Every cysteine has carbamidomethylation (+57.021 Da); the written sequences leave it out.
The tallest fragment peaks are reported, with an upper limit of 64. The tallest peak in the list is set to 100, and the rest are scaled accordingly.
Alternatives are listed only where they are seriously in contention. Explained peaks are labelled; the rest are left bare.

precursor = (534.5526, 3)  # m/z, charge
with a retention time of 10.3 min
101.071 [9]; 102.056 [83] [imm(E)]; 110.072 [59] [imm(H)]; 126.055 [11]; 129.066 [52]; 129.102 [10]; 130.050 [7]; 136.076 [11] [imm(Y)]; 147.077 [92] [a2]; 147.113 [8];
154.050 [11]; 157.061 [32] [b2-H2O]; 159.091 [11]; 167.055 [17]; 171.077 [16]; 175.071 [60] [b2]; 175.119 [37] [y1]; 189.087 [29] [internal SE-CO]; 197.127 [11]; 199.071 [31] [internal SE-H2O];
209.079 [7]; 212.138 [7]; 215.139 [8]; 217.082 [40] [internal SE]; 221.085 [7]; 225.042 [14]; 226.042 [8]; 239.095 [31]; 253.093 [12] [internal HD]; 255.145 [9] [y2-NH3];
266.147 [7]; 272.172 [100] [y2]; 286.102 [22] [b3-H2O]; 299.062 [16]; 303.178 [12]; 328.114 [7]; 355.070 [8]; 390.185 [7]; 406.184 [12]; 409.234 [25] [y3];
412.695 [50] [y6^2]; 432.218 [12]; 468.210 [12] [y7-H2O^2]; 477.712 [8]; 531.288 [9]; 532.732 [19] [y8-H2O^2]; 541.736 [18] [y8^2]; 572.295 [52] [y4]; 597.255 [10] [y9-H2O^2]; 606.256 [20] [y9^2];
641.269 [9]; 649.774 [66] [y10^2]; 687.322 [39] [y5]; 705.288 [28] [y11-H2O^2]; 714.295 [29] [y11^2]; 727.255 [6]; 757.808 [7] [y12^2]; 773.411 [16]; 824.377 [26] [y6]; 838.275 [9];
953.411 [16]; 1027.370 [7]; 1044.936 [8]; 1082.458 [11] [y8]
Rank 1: SSESEEEHDYHPR
Match confidence: confident, 99%
Alternatives: nothing close
Modified residues: none | Calculated monoisotopic mass: 1600.6390 Da | Mass error: -1.9 ppm | Explained intensity: 71% | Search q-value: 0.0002 | Measured neutral mass: 1600.636 Da | Order taken from the database: none

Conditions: Sample source (organism): Salmo salar. Experimental condition: material: blood serum. Digested with trypsin. Spectra were recorded on Q Exactive using HCD fragmentation.